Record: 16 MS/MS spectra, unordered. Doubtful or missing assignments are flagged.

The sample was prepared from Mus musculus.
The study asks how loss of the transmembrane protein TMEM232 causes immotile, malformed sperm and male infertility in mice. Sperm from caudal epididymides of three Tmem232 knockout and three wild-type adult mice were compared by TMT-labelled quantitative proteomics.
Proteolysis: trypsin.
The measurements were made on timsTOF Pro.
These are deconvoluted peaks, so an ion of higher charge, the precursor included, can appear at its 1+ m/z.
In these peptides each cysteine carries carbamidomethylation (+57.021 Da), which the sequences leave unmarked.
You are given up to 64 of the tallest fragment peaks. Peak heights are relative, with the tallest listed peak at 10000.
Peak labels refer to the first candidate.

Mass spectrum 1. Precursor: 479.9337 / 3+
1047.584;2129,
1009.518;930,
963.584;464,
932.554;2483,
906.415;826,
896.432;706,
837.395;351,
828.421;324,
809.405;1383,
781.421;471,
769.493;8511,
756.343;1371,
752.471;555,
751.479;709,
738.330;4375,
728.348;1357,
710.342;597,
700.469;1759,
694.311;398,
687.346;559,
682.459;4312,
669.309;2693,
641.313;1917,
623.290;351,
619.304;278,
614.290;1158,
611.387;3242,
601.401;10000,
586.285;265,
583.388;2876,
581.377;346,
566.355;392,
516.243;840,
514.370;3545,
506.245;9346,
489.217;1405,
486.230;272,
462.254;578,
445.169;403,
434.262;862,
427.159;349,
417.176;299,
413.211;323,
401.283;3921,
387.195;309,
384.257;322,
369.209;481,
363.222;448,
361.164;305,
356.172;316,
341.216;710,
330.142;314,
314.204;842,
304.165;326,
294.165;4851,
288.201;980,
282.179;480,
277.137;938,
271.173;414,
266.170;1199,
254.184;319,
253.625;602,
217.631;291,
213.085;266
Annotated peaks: 213.085 is internal PD | 253.625 is b4^2 | 266.170 is a2 | 271.173 is y2-NH3 | 277.137 is b2-NH3 | 288.201 is y2 | 294.165 is b2 | 314.204 is internal SLL | 363.222 is a3 | 384.257 is y3-NH3 | 401.283 is y3 | 445.169 is internal PDYS(-h2o) | 489.217 is b4-NH3 | 506.245 is b4 | 514.370 is y4 | 583.388 is y5-H2O | 601.401 is y5 | 641.313 is a5 | 669.309 is b5 | 682.459 is y6-H2O | 700.469 is y6 | 738.330 is b6 | 751.479 is y7-H2O | 752.471 is y7-NH3 | 769.493 is y7 | 809.405 is a7 | 837.395 is b7 | 906.415 is b8-H2O | 932.554 is y8 | 1047.584 is y9
Matches: {"RHPDYS(-h2o)VSLLLR": "about even", "RHPDYSVS(-h2o)LLLR": "less likely"}

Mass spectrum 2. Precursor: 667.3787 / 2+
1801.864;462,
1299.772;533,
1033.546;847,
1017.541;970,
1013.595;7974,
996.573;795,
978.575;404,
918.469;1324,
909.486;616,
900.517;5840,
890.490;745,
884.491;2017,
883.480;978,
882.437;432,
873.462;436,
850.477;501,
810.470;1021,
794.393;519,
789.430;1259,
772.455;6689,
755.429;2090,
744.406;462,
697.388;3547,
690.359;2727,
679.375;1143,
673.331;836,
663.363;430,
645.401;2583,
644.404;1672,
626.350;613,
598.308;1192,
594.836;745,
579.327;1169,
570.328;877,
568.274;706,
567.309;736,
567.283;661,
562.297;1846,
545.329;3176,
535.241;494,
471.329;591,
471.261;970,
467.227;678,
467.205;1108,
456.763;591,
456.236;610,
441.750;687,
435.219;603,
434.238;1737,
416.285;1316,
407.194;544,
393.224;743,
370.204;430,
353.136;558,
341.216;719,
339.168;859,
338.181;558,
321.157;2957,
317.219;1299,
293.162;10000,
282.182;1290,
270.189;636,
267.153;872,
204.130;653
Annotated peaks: 204.130 is y2 | 293.162 is a2 | 317.219 is y3 | 321.157 is b2 | 416.285 is y4 | 434.238 is b3 | 441.750 is y8-H2O^2 | 545.329 is y5 | 562.297 is b4 | 644.404 is y6 | 673.331 is b5-NH3 | 690.359 is b5 | 755.429 is y7-NH3 | 772.455 is y7 | 789.430 is b6 | 883.480 is y8-NH3 | 900.517 is y8 | 918.469 is b7 | 996.573 is y9-NH3 | 1013.595 is y9 | 1017.541 is b8
Matches: {"(+26)-FFIQQVEVLGK": "highly likely"}
Calculated mass: 1332.7442 Da; Intensity explained: 61%; Taxon: Mus musculus

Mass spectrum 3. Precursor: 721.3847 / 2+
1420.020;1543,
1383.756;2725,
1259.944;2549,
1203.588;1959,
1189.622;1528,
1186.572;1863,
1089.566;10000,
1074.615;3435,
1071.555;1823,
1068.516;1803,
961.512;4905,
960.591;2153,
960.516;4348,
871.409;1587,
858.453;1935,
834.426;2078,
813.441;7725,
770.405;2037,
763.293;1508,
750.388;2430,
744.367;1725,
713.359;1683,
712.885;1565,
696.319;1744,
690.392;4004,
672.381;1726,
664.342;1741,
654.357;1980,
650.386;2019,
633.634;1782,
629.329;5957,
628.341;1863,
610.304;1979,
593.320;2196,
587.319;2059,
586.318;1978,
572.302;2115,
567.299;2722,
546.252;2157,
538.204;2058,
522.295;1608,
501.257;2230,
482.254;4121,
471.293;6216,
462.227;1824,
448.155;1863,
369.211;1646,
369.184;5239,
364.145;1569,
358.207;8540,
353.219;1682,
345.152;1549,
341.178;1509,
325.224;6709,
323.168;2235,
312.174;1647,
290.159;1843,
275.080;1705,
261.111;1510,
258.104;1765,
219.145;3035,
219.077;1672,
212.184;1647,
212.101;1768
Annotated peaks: 325.224 is a4 | 341.178 is y3-NH3 | 353.219 is b4 | 358.207 is y3 | 471.293 is y4 | 482.254 is b5 | 586.318 is y5 | 629.329 is b6 | 712.885 is precursor-NH3^2 | 813.441 is y7 | 960.516 is y8 | 961.512 is y8+i | 1071.555 is y9-H2O | 1089.566 is y9
Matches: {"(+26)-LGGVEFNIDLPNK": "highly likely"}
Calculated mass: 1440.7613 Da; Intensity explained: 39%; Taxon: Mus musculus

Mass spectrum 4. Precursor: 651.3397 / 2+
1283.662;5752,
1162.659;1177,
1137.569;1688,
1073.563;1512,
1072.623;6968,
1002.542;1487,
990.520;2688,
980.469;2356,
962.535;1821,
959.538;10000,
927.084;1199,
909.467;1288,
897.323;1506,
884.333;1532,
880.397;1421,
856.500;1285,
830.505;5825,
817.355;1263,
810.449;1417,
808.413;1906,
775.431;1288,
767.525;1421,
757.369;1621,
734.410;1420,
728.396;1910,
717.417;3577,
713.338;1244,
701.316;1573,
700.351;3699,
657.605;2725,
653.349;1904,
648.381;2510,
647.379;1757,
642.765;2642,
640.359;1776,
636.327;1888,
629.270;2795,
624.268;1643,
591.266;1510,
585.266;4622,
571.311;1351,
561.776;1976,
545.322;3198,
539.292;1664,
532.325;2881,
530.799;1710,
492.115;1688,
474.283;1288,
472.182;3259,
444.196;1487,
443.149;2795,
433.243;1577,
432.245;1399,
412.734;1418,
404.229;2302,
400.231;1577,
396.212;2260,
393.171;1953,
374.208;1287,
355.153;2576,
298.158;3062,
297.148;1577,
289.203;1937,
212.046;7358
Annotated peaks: 472.182 is b4 | 474.283 is y4 | 585.266 is b5 | 717.417 is y6 | 830.505 is y7 | 909.467 is b8-H2O | 959.538 is y8 | 1073.563 is y9 | 1137.569 is b10-H2O
Matches: {"PMNELDKVVEK": "highly likely"}
Calculated mass: 1300.6697 Da; Intensity explained: 22%; Taxon: Mus musculus

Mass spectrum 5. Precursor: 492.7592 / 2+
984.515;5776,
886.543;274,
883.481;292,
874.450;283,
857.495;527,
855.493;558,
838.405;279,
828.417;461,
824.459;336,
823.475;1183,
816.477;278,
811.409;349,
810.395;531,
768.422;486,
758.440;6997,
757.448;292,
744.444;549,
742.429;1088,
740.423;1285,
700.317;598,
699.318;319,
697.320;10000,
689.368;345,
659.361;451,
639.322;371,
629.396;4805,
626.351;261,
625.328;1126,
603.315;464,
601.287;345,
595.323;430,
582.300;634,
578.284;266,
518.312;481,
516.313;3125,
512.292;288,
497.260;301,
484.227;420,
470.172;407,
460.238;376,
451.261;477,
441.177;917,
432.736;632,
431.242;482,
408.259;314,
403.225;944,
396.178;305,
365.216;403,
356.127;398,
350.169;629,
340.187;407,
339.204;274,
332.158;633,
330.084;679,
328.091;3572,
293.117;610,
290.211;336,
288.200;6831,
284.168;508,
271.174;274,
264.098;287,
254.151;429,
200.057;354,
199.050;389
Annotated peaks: 271.174 is y2-NH3 | 288.200 is y2 | 356.127 is b3 | 403.225 is y3 | 516.313 is y4 | 582.300 is b5 | 629.396 is y5 | 697.320 is b6 | 740.423 is y6 | 810.395 is b7 | 984.515 is precursor
Matches: {"M(ox)PE(-h2o)LIDIR": "about even"}

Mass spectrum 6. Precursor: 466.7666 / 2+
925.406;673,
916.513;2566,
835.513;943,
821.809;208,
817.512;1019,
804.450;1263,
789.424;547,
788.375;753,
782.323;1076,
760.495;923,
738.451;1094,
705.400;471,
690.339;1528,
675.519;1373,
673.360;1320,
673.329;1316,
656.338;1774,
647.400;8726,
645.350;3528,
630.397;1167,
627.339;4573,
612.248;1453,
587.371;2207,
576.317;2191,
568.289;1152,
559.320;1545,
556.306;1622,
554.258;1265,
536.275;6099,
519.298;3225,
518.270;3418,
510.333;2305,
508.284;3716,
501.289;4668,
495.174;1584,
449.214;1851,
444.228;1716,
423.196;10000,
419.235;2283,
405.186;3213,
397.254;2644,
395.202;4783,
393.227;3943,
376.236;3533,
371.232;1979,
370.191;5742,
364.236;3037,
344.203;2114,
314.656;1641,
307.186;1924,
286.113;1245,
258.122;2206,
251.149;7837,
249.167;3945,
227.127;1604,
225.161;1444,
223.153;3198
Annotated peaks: 395.202 is a4 | 397.254 is y3 | 405.186 is b4-H2O | 423.196 is b4 | 501.289 is internal IHLH | 508.284 is a5 | 510.333 is y4 | 518.270 is b5-H2O | 536.275 is b5 | 647.400 is y5 | 673.329 is b6 | 760.495 is y6 | 817.512 is y7
Matches: {"N(deam)GIHLHLK": "almost certain"}
Calculated mass: 931.5240 Da; Intensity explained: 36%

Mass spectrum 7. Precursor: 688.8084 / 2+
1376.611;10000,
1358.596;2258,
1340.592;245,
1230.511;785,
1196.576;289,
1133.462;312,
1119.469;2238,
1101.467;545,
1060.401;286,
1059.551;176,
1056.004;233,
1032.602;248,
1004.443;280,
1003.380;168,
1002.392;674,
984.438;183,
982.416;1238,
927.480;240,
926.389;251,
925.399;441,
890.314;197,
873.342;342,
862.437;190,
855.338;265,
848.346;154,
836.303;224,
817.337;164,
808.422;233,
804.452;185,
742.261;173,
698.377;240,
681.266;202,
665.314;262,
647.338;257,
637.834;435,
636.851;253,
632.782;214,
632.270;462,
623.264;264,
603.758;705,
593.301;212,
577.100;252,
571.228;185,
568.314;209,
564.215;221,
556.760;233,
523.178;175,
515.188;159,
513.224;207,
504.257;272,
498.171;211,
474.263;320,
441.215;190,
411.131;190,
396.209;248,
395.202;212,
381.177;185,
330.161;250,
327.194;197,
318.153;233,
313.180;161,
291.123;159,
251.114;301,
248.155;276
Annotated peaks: 395.202 is b4 | 504.257 is y4 | 603.758 is y11^2 | 623.264 is y12-H2O^2 | 632.270 is y12^2 | 681.266 is b7-H2O | 855.338 is b9-H2O | 873.342 is b9 | 925.399 is y8 | 982.416 is y9 | 1002.392 is b10 | 1101.467 is b11 | 1119.469 is y10 | 1230.511 is b12 | 1376.611 is precursor
Matches: {"LGSHGSCSSEVEK": "almost certain"}
Calculated mass: 1375.6038 Da; Intensity explained: 59%; Taxon: Mus musculus

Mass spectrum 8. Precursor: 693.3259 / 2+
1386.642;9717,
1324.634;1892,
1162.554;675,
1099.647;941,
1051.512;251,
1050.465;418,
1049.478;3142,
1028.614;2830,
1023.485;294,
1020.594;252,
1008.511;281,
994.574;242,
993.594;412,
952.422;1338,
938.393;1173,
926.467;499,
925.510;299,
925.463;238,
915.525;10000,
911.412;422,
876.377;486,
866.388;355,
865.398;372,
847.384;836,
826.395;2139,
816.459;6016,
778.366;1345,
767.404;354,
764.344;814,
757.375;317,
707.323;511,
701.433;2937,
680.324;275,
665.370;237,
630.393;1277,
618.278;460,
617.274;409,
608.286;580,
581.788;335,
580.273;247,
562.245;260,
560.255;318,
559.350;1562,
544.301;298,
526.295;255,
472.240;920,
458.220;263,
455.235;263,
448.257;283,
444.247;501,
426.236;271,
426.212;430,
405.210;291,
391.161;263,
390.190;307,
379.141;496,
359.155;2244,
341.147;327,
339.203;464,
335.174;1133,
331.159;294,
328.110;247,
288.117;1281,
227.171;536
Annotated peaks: 335.174 is y3 | 448.257 is y4 | 560.255 is b5 | 608.286 is y5 | 707.323 is b6 | 778.366 is b7 | 826.395 is y7 | 925.463 is y8 | 938.393 is b8 | 1008.511 is y9
Matches: {"MVM(ox)T(-h2o)VFACLMGK": "less likely", "M(ox)VMT(-h2o)VFACLMGK": "less likely"}

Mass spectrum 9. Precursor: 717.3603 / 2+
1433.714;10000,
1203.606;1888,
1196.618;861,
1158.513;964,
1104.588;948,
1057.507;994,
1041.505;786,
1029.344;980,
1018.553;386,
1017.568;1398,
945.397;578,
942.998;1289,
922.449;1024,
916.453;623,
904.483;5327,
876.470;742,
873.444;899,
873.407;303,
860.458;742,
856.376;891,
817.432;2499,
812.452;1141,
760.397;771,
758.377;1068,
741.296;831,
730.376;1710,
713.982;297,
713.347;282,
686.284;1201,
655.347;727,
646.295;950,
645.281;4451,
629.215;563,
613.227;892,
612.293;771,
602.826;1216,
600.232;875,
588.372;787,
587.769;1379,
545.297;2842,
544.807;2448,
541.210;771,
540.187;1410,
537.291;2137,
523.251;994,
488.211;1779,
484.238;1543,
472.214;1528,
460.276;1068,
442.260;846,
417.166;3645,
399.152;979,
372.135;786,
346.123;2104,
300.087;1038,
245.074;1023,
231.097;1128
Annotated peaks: 231.097 is b2 | 346.123 is b3 | 399.152 is b4-H2O | 417.166 is b4 | 442.260 is y4-H2O | 460.276 is y4 | 544.807 is y10^2 | 587.769 is b11^2 | 588.372 is y5 | 817.432 is y7 | 904.483 is y8 | 1017.568 is y9 | 1203.606 is y11 | 1433.714 is precursor
Matches: {"TEDAISNDKEAIK": "almost certain"}
Calculated mass: 1432.7046 Da; Intensity explained: 43%; Taxon: Mus musculus

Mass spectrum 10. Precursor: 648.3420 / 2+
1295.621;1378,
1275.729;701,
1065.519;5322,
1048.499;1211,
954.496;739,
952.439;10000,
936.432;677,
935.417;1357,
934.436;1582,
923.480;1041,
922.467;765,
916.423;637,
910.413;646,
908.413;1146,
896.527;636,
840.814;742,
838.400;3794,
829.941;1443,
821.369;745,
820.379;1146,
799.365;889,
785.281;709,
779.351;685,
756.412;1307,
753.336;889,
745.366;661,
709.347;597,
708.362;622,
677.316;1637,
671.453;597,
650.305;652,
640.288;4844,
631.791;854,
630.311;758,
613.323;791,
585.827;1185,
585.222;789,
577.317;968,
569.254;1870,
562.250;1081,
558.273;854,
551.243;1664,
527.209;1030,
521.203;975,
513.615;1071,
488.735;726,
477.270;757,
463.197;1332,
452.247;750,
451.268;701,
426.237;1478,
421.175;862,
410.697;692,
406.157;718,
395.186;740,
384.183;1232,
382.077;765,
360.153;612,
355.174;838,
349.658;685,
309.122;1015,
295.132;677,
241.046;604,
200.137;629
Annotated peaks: 309.122 is b4-H2O | 426.237 is internal PTNL | 551.243 is b6-H2O | 569.254 is b6 | 640.288 is b7 | 820.379 is b9-H2O | 838.400 is b9 | 934.436 is b10-H2O | 935.417 is b10-NH3 | 952.439 is b10 | 1048.499 is b11-NH3 | 1065.519 is b11
Matches: {"GPGDLEAPTNLVI": "more likely than not"}

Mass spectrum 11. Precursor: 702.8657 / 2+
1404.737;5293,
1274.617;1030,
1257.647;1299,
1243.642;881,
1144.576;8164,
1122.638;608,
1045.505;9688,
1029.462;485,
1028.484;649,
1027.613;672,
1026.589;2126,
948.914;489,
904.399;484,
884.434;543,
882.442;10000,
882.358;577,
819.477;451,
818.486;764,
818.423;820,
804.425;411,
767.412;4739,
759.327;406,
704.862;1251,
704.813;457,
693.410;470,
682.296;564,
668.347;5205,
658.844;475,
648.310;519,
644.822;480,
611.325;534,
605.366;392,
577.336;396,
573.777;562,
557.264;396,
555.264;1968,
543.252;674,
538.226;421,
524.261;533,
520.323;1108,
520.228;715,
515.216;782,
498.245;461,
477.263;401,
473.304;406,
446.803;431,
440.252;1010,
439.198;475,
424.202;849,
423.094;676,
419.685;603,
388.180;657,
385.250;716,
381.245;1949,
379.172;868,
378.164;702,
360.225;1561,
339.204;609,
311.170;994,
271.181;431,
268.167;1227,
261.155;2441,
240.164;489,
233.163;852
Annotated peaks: 233.163 is a2 | 261.155 is b2 | 360.225 is b3 | 378.164 is internal VYD | 538.226 is y4-NH3 | 555.264 is y4 | 668.347 is y5 | 767.412 is y6 | 882.442 is y7 | 1028.484 is y8-NH3 | 1045.505 is y8 | 1144.576 is y9 | 1257.647 is y10
Matches: {"FLVYDVLDQHR": "almost certain"}
Calculated mass: 1403.7197 Da; Intensity explained: 55%

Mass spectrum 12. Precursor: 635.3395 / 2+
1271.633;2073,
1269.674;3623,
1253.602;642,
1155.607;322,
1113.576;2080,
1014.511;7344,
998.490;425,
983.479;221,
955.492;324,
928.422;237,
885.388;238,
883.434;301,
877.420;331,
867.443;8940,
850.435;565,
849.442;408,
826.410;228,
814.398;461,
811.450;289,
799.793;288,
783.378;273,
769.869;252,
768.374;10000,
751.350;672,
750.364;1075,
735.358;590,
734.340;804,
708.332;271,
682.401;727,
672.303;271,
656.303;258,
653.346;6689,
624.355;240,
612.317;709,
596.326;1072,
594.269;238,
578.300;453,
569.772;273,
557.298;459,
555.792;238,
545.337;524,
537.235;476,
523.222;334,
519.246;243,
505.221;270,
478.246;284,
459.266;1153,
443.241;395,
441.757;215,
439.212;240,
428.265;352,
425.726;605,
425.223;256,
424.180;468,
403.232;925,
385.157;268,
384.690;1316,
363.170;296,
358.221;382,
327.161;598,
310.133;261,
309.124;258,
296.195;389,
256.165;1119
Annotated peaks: 256.165 is b3 | 384.690 is y7^2 | 403.232 is b4 | 459.266 is y4 | 557.298 is y10^2 | 596.326 is y5 | 653.346 is y6 | 751.350 is y7-NH3 | 768.374 is y7 | 867.443 is y8 | 1014.511 is y9 | 1113.576 is y10 | 1269.674 is precursor
Matches: {"GVVFVN(deam)GHNLGR": "almost certain"}
Calculated mass: 1268.6626 Da; Intensity explained: 68%; Taxon: Mus musculus

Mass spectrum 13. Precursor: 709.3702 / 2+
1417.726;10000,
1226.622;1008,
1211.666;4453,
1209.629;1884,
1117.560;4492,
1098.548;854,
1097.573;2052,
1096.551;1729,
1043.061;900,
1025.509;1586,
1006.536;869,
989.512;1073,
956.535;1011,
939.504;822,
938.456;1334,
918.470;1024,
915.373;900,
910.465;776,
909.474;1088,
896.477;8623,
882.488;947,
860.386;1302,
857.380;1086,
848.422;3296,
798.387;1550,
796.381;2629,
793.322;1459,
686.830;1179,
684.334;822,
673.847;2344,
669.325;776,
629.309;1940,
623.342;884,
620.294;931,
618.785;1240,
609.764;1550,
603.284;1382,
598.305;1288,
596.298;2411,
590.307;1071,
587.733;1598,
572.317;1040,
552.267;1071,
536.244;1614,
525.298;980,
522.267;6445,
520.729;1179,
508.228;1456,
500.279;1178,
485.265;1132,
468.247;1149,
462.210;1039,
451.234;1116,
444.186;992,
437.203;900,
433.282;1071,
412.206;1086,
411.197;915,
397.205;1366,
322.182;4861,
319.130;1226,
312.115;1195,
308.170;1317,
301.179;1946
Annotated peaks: 301.179 is y3 | 322.182 is b3 | 397.205 is internal PLDA | 500.279 is y5 | 522.267 is b5 | 596.298 is internal PLDAAQ | 669.325 is y7-NH3 | 673.847 is y13^2 | 896.477 is y9 | 918.470 is b9 | 989.512 is b10 | 1025.509 is y10 | 1096.551 is y11 | 1117.560 is b11 | 1209.629 is y12 | 1417.726 is precursor
Matches: {"AHLAEPLDAAQPGK": "almost certain"}
Calculated mass: 1416.7361 Da; Intensity explained: 45%; Taxon: Mus musculus

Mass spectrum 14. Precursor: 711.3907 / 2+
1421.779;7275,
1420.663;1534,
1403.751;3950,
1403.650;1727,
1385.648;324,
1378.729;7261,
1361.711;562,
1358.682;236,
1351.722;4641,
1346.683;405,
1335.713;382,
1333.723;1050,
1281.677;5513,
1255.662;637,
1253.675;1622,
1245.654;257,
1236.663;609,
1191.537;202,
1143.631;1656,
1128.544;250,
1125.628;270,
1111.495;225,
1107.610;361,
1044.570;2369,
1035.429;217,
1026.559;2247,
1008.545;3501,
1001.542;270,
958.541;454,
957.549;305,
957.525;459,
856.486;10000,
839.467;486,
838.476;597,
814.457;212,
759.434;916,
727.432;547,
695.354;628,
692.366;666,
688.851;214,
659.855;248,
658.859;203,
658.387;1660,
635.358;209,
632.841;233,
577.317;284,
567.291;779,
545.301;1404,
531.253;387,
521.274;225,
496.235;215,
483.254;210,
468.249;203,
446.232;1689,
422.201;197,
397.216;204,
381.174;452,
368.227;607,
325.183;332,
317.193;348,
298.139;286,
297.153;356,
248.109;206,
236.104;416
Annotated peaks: 297.153 is b3 | 317.193 is y3 | 325.183 is internal PQV | 446.232 is y4 | 483.254 is b5 | 545.301 is y5 | 658.387 is y6 | 759.434 is y7 | 838.476 is y8-H2O | 839.467 is y8-NH3 | 856.486 is y8 | 958.541 is b10-H2O | 1008.545 is y10-H2O | 1026.559 is y10 | 1107.610 is y11-H2O | 1125.628 is y11 | 1236.663 is y12-NH3 | 1253.675 is y12 | 1333.723 is y13-NH3 | 1421.779 is precursor
Matches: {"APQVST(-h2o)PTLVEAAR": "about even", "APQVS(-h2o)TPTLVEAAR": "about even"}
Taxon: Mus musculus

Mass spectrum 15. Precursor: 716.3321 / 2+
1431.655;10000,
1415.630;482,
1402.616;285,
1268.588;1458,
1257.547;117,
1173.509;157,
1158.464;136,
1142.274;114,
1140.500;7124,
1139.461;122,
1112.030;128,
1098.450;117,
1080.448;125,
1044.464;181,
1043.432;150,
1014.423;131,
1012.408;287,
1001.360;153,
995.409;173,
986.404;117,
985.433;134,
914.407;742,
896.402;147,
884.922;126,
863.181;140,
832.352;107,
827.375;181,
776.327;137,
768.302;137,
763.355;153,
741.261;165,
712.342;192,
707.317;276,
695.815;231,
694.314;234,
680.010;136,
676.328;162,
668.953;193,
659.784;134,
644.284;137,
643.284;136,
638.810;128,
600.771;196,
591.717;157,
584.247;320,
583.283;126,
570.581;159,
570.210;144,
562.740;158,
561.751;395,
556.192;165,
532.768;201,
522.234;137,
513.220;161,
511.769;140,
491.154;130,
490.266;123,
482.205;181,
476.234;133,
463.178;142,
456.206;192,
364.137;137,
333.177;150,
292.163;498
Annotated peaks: 292.163 is b2 | 513.220 is y9-H2O^2 | 522.234 is y9^2 | 561.751 is y10-H2O^2 | 643.284 is b11^2 | 707.317 is precursor-H2O^2 | 712.342 is y6 | 827.375 is y7 | 896.402 is y8-H2O | 914.407 is y8 | 1043.432 is y9 | 1140.500 is y10 | 1268.588 is y11 | 1431.655 is precursor
Matches: {"YKPESDELTAEK and a sodium ion in place of a proton (+21.982 Da), position not fixed by the fragments": "highly likely"}
Taxon: Mus musculus

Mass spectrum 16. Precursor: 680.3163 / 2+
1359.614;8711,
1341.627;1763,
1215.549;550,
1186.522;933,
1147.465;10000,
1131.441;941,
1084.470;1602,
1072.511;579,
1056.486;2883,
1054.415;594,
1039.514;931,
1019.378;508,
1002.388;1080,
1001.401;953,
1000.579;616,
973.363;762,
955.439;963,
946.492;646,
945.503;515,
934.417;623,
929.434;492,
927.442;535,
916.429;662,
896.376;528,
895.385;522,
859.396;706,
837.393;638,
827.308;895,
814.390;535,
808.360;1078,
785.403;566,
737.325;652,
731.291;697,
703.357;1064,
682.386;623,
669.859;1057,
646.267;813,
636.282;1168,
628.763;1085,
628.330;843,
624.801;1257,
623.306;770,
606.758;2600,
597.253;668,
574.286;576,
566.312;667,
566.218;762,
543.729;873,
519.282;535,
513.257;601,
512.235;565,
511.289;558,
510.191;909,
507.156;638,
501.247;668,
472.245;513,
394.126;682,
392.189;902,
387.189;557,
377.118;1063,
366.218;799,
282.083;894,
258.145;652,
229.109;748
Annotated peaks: 258.145 is y2-H2O | 387.189 is y3-H2O | 501.247 is b4 | 623.306 is y5 | 737.325 is b6 | 808.360 is b7 | 955.439 is b8 | 1001.401 is y8-H2O | 1002.388 is y8-NH3 | 1084.470 is b9 | 1147.465 is y9 | 1359.614 is precursor
Matches: {"LVQCVDAFEEK with a sodium ion in place of a proton (+21.982 Da) (unlocalised)": "highly likely"}
Taxon: Mus musculus